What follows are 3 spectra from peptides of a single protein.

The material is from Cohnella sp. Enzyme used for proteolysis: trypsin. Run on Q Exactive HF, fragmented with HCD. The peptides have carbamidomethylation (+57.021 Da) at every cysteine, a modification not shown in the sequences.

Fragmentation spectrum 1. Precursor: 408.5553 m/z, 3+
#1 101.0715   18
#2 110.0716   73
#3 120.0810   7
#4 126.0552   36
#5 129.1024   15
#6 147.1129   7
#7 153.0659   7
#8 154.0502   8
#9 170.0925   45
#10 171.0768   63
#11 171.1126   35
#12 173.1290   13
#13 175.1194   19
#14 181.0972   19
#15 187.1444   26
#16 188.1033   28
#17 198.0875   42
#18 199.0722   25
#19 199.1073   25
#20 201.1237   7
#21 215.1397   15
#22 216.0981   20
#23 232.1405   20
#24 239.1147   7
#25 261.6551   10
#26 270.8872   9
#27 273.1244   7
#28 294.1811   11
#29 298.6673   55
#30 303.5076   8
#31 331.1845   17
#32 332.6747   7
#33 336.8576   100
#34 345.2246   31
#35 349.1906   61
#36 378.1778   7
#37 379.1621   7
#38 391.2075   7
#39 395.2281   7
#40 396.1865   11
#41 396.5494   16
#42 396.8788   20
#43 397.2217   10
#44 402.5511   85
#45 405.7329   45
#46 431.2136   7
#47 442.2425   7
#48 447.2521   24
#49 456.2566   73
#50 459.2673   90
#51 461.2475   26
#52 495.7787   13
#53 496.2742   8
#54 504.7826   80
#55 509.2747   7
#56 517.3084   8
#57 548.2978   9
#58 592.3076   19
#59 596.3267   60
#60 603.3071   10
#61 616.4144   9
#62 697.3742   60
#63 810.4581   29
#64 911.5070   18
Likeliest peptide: QSPTLTHNLGR
Confidence: firm
Identified fragments: {"101.0715": "a1", "110.0716": "Imm-H", "171.1126": "internal LG", "175.1194": "y1", "181.0972": "internal PT-H2O", "187.1444": "internal TL-CO", "188.1033": "a2", "198.0875": "b2-H2O", "199.0722": "b2-NH3", "199.1073": "internal PT", "215.1397": "internal TL", "216.0981": "b2", "232.1405": "y2", "239.1147": "internal TH", "298.6673": "y5++", "336.8576": "y9+++", "345.2246": "y3", "349.1906": "y6++", "396.1865": "b4-H2O", "397.2217": "y7-NH3++", "402.5511": "parent-H2O+++", "405.7329": "y7++", "431.2136": "b8-H2O++", "442.2425": "y4-NH3", "447.2521": "y8-H2O++", "456.2566": "y8++", "459.2673": "y4", "495.7787": "y9-H2O++", "496.2742": "y9-NH3++", "504.7826": "y9++", "509.2747": "b5-H2O", "548.2978": "y10++", "596.3267": "y5", "697.3742": "y6", "810.4581": "y7", "911.5070": "y8"}

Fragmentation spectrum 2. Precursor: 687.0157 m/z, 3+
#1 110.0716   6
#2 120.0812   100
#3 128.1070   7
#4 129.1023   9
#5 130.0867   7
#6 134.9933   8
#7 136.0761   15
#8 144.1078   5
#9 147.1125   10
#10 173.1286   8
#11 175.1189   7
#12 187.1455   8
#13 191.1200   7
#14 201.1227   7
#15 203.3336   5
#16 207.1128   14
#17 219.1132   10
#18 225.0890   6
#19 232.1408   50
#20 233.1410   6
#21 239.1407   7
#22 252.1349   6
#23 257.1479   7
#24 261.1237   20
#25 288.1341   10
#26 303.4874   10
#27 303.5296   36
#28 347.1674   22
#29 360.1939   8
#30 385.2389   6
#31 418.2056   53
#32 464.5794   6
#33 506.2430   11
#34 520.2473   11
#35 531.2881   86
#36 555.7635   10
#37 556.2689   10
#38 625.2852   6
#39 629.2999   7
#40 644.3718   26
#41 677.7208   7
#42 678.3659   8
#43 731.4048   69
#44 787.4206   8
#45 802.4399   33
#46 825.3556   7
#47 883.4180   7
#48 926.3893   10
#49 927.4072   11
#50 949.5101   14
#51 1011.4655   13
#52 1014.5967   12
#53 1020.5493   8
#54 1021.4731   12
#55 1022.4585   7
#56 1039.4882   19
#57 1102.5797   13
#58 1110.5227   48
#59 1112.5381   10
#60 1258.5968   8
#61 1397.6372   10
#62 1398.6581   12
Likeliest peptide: VDWSHAETLAFASILADGR
Confidence: firm
Identified fragments: {"110.0716": "Imm-H", "120.0812": "Imm-F", "173.1286": "internal SI-CO", "175.1189": "y1", "191.1200": "internal AF-CO", "201.1227": "internal SI", "219.1132": "internal AF", "232.1408": "y2", "347.1674": "y3", "418.2056": "y4", "520.2473": "b9++", "531.2881": "y5", "555.7635": "b10++", "556.2689": "b10++ 13C", "629.2999": "b11++", "644.3718": "y6", "731.4048": "y7", "802.4399": "y8", "825.3556": "b7", "949.5101": "y9", "1020.5493": "y10", "1021.4731": "b9-H2O", "1039.4882": "b9", "1110.5227": "b10", "1397.6372": "b13-H2O"}

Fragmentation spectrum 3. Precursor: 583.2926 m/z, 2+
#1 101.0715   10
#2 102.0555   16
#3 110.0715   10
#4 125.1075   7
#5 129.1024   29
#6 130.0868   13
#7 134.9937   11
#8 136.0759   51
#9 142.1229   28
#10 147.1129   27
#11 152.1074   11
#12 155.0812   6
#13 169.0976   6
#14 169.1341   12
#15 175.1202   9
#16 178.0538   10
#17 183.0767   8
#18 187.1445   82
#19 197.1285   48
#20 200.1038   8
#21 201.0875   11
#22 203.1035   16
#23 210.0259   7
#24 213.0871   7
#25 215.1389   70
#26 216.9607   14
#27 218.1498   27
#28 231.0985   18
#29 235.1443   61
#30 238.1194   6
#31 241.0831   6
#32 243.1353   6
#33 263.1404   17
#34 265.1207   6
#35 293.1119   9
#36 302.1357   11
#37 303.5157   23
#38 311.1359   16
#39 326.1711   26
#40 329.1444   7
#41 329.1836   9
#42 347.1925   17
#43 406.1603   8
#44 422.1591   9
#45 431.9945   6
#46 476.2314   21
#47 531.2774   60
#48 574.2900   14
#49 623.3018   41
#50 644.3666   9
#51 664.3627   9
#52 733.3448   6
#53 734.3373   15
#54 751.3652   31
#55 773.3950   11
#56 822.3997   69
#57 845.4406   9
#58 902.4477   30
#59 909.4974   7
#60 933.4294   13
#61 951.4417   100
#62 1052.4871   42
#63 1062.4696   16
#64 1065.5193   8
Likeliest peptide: LTEAQFEEAK
Confidence: firm
Identified fragments: {"101.0715": "Imm-Q", "102.0555": "Imm-E", "129.1024": "y1-H2O", "130.0868": "y1-NH3", "147.1129": "y1", "183.0767": "internal EA-H2O", "187.1445": "a2", "197.1285": "b2-H2O", "200.1038": "internal AQ", "201.0875": "internal EA", "203.1035": "internal TE-CO", "213.0871": "internal TE-H2O", "215.1389": "b2", "218.1498": "y2", "231.0985": "internal TE", "302.1357": "internal TEA", "311.1359": "internal EAQ-H2O", "326.1711": "b3-H2O", "329.1444": "internal EAQ", "329.1836": "y3-H2O", "347.1925": "y3", "406.1603": "internal FEE", "476.2314": "y4", "574.2900": "parent-H2O++", "623.3018": "y5", "733.3448": "y6-H2O", "734.3373": "y6-NH3", "751.3652": "y6", "822.3997": "y7", "933.4294": "y8-H2O", "951.4417": "y8", "1052.4871": "y9"}

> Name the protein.
2-oxoglutarate dehydrogenase E1 component (odhA, A0ABT6TET2, Cohnella hashimotonis).

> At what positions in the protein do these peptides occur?
LTEAQFEEAK (506-515), VDWSHAETLAFASILADGR (599-617), QSPTLTHNLGR (947-957).

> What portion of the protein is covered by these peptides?
40 of the 957 residues, or 4%.